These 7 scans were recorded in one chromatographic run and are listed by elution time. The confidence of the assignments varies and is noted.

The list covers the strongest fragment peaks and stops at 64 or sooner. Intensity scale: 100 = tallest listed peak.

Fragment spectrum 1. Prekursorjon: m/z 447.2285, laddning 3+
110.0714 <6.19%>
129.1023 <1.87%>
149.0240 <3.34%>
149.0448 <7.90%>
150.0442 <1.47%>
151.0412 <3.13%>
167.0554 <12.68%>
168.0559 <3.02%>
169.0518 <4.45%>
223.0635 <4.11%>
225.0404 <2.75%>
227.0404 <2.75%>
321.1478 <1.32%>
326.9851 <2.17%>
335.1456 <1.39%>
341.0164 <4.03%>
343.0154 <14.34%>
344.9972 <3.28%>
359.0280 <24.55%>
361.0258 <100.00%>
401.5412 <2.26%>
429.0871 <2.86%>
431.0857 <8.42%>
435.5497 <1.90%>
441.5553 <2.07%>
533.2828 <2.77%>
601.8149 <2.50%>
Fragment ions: y9^2 at 533.2828, y10^2 +H at 601.8149, y10^3 at 401.5412, b5^2 at 335.1456, p-NH3^3 at 441.5553, immonium H at 110.0714
Top candidate: HHAEH[+57.0215]SVGRPR
Estimated probability: 25%
Alternatives: HHAE[+57.0215]HSVGRPR (10%); something else (65%)
Observed mass: 1338.664 Da

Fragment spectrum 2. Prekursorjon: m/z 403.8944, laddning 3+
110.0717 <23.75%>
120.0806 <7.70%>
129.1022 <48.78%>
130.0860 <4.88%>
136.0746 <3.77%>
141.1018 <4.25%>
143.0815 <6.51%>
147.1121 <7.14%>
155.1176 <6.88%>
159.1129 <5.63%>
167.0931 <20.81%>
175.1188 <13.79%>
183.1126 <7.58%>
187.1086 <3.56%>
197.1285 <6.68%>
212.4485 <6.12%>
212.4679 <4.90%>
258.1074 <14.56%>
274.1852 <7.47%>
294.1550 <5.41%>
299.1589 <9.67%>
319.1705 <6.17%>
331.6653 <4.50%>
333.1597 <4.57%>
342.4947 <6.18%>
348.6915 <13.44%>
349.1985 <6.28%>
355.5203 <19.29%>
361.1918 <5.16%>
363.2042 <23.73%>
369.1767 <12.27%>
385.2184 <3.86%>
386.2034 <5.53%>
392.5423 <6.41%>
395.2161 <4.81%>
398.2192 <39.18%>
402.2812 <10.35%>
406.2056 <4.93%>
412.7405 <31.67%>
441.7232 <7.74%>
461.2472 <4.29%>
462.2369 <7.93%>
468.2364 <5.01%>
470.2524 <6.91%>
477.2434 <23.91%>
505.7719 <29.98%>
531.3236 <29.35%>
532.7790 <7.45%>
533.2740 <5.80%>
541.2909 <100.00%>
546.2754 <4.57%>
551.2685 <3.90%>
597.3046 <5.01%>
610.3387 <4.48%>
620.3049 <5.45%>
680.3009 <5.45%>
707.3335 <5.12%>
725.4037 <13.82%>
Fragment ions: y1 +K at 147.1121, y3 +VR at 402.2812, y4 +E at 531.3236, y5 +H[+57.0215] at 725.4037, y5^2 at 363.2042, y6^2 +V at 412.7405, y7^2 +D at 470.2524, y8^2 +A at 505.7719, y9^2 +A at 541.2909, b4 at 386.2034, y1-H2O at 129.1022, y1-NH3 at 130.0860, y7-H2O^2 at 461.2472, y9-NH3^2 at 532.7790, b2-NH3 at 183.1126, b4-NH3 at 369.1767, b6-NH3^2 at 331.6653, p-NH3^3 at 398.2192, int(AA) at 143.0815, int(AAD) at 258.1074, int(VH[+57.0215]) at 294.1550, int(EVR) at 385.2184, immonium H at 110.0717
Top candidate: KAADVH[+57.0215]EVRK
Estimated probability: 75%
Alternatives: something else (25%)
Observed mass: 1208.661 Da

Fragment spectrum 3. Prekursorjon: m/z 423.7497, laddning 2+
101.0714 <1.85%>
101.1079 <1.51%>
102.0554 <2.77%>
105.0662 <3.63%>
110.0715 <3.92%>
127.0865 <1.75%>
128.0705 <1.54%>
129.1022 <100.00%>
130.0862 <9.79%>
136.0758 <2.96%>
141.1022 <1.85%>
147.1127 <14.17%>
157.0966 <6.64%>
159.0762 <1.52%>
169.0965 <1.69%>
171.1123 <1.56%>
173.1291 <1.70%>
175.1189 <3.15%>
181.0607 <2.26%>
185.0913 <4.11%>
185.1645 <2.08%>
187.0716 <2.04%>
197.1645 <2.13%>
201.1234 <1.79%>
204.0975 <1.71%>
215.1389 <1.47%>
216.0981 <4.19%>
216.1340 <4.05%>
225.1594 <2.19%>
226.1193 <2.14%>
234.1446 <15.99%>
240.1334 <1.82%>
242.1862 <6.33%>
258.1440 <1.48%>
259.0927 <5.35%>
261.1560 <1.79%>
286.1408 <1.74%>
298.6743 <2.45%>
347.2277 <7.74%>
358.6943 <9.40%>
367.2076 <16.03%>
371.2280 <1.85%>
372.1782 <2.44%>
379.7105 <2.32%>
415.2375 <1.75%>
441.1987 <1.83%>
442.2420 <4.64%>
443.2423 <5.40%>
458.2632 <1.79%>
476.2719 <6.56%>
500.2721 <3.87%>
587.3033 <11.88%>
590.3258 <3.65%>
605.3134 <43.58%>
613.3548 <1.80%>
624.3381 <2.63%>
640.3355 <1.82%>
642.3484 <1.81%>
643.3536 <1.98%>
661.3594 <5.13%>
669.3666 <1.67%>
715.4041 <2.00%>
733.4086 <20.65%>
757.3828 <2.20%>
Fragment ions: y1 +K at 147.1127, y2 +S at 234.1446, y3 +I at 347.2277, y4 +E at 476.2719, y5 +E at 605.3134, y6 +K at 733.4086, y6^2 at 367.2076, b2 +LK at 242.1862, b3 +E at 371.2280, b4 +E at 500.2721, b5 +I at 613.3548, y1-H2O at 129.1022, y1-NH3 at 130.0862, y2-H2O at 216.1340, y4-H2O at 458.2632, y5-H2O at 587.3033, y6-H2O at 715.4041, y6-NH3^2 at 358.6943, b2-NH3 at 225.1594, p-NH3^2 at 415.2375, int(IS-CO) at 173.1291, int(IS) at 201.1234, int(KE-H2O) at 240.1334, int(KE) at 258.1440, int(EE) at 259.0927, int(EEI) at 372.1782, immonium K at 101.1079, immonium E at 102.0554
Top candidate: LKEEISK
Estimated probability: 90%
Mods: none | Chemical formula: C37H67N9O13 | Precursor mass error: -1.2 ppm | Matched intensity: 76% | Bonds covered: 6 of 6 | Observed mass: 845.485 Da

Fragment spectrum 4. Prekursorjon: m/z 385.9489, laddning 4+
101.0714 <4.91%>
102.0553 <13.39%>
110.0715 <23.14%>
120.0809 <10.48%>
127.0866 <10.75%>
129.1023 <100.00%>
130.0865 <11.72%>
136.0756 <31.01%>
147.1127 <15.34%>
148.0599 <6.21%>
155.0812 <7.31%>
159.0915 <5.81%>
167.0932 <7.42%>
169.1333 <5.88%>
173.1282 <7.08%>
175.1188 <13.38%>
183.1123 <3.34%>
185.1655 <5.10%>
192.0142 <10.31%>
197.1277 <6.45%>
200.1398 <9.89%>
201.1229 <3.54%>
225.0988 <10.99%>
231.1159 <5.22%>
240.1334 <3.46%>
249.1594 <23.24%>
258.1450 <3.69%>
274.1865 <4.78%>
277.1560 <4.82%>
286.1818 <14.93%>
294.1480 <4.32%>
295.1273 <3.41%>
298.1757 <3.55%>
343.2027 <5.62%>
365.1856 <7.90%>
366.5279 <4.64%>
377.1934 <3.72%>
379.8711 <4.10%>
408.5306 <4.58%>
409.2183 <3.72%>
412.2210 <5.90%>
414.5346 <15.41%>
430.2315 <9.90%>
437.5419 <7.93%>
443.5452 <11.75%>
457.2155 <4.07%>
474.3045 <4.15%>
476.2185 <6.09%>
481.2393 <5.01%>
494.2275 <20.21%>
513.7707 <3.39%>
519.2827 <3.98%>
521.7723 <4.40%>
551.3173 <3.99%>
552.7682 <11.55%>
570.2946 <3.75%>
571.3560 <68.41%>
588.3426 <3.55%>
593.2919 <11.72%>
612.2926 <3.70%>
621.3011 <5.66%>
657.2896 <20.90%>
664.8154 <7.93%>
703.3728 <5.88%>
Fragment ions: y1 +E at 148.0599, y2 +F at 295.1273, y4 +KK at 551.3173, y8^2 at 552.7682, y9^2 +H at 621.3011, y9^3 at 414.5346, y10^2 +S at 664.8154, y10^3 at 443.5452, y11^3 +L at 481.2393, y9-H2O^2 at 612.2926, a2 at 185.1655, immonium E at 102.0553, immonium H at 110.0715, immonium F at 120.0809
Top candidate: VLSHTEEH[+57.0215]KKFE
Estimated probability: 35%
Alternatives: VLSHTE[+57.0215]EHKKFE (20%); VLSHTEE[+57.0215]HKKFE (10%); something else (35%)
Observed mass: 1539.766 Da

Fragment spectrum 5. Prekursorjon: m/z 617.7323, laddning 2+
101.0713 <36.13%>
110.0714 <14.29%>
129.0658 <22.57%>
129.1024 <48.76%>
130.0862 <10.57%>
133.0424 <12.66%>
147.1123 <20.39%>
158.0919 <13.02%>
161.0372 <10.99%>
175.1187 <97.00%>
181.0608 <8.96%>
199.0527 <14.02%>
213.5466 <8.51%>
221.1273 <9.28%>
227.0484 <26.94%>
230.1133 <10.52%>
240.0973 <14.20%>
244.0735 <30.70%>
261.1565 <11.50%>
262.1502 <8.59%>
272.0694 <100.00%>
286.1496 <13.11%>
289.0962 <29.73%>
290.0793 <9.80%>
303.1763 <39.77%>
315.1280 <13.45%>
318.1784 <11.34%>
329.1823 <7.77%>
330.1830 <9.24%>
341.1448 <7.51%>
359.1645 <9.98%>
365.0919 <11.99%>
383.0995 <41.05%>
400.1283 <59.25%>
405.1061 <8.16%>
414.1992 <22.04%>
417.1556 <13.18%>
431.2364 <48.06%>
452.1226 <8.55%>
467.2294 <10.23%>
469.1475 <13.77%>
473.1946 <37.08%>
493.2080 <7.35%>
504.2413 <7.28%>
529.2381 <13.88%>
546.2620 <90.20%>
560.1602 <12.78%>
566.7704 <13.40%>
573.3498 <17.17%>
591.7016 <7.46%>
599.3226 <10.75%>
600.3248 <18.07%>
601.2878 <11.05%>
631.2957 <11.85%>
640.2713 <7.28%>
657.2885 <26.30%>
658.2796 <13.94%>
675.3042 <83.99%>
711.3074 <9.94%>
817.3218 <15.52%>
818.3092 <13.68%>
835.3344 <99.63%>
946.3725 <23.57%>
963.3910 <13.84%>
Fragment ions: y1 +R at 175.1187, y2 +Q at 303.1763, y3 +Q at 431.2364, y4 +D at 546.2620, y5 +E at 675.3042, y6 +C[+57.0215] at 835.3344, y7 +Q at 963.3910, b2 +C[+57.0215]Q[-17.0265] at 272.0694, b3 +Q at 400.1283, b4 +C[+57.0215] at 560.1602, y1-NH3 at 158.0919, y2-NH3 at 286.1496, y4-NH3 at 529.2381, y5-H2O at 657.2885, y5-NH3 at 658.2796, y6-H2O at 817.3218, y6-NH3 at 818.3092, y7-NH3 at 946.3725, y7-H2O^2 at 473.1946, b3-NH3 at 383.0995, a1 at 133.0424, a2 at 244.0735, int(Q[-17.0265]Q) at 240.0973, int(QC[+57.0215]) at 289.0962, int(C[+57.0215]E) at 290.0793, int(C[+57.0215]ED) at 405.1061, immonium Q at 101.0713
Top candidate: C[+57.0215]Q[-17.0265]QC[+57.0215]EDQQR
Estimated probability: 55%
Alternatives: C[+57.0215]QQ[-17.0265]C[+57.0215]EDQQR (20%); something else (25%)
Observed mass: 1233.450 Da

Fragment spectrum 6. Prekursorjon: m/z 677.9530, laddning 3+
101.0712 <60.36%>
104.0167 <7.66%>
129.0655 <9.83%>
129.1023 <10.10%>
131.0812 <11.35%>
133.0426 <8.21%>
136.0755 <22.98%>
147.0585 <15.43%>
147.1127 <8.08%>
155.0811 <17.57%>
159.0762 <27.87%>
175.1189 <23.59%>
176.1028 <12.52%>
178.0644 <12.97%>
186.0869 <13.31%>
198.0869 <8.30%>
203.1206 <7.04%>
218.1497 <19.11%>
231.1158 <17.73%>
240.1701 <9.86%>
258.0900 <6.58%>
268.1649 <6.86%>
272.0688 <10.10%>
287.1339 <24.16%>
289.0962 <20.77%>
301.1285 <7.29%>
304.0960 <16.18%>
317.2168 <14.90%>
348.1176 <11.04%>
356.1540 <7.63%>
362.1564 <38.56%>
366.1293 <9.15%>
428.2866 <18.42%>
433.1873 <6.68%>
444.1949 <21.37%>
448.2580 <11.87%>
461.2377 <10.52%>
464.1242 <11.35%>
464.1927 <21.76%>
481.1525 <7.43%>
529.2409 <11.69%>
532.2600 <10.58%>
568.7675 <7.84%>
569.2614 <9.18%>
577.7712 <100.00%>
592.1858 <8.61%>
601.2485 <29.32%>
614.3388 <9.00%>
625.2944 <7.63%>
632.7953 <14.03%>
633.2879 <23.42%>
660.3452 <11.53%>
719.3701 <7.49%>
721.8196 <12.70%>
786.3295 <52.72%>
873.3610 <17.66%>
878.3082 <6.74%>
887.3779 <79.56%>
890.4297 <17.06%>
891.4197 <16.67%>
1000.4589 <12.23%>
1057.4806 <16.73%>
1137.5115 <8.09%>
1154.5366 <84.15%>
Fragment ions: y1 +R at 175.1189, y3 +C[+57.0215]E at 464.1927, y4 +H at 601.2485, y4^2 at 301.1285, y6 +GQ at 786.3295, y7 +T at 887.3779, y7^2 at 444.1949, y8 +I at 1000.4589, y9 +G at 1057.4806, y9^2 at 529.2409, y10 +P at 1154.5366, y10^2 at 577.7712, y12^2 +C[+57.0215]Q at 721.8196, y14^2 +C[+71.0371]E at 873.3610, b2 +TG at 159.0762, b3 +Q at 287.1339, b7 at 878.3082, y5-H2O^2 at 356.1540, y10-NH3 at 1137.5115, y10-H2O^2 at 568.7675, y10-NH3^2 at 569.2614, y11-H2O^2 at 632.7953, y11-NH3^2 at 633.2879, a2 at 131.0812, int(PG) at 155.0811, int(GQ) at 186.0869, int(PGI) at 268.1649, int(C[+57.0215]Q) at 289.0962, int(C[+71.0371]E) at 304.0960, int(C[+71.0371]EC[+57.0215]) at 464.1242, int(QC[+71.0371]EC[+57.0215]) at 592.1858, immonium Q at 101.0712, immonium C(cam) at 133.0426
Top candidate: TGQC[+71.0371]EC[+57.0215]QPGITGQHC[+57.0215]ER
Estimated probability: 75%
Alternatives: something else (25%)
Observed mass: 2030.837 Da

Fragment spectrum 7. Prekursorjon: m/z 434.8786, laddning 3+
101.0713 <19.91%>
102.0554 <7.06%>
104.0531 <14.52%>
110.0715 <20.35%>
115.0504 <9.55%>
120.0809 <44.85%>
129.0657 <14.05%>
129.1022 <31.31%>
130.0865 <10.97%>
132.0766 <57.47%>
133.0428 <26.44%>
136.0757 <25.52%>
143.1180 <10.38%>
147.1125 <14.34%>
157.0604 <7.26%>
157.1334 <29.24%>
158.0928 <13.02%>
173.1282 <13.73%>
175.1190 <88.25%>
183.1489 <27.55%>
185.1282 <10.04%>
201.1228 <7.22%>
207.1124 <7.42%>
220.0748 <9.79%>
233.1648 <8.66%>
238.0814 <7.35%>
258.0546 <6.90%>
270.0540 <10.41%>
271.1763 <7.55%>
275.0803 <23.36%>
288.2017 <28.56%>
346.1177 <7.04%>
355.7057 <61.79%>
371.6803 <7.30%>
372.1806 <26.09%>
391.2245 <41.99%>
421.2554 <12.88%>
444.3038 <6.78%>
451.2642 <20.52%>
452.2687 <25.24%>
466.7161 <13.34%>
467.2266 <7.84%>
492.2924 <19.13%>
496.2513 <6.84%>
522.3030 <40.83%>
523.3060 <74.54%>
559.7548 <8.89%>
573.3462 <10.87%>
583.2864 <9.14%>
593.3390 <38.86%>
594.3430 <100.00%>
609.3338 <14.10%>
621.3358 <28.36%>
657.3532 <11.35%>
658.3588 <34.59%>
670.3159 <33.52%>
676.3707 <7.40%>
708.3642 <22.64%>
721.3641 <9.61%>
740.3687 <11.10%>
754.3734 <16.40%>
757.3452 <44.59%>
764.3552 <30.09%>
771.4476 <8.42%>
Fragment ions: y1 +R at 175.1190, y3 +LR at 444.3038, y4 +E at 573.3462, y5^2 +H at 355.7057, y6^2 +A at 391.2245, y9^2 +ADC[+47.9847] at 559.7548, b2 +LA at 185.1282, y1-NH3 at 158.0928, a2 at 157.1334, immonium E at 102.0554, immonium H at 110.0715
Top candidate: LAADC[+47.9847]AHELRR
Estimated probability: 90%
Mods: trioxidation on C5 | Chemical formula: C51H87N19O19S | Precursor mass error: -0.5 ppm | Matched intensity: 21% | Bonds covered: 6 of 10 | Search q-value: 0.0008 | Observed mass: 1301.614 Da

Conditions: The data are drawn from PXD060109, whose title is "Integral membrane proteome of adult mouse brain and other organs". Sample species: Mus musculus. Recorded for this sample: genotype: wild type; material: bladder; extract: integral membrane fraction (carbonate-extracted); time: adult. For digestion, trypsin was used.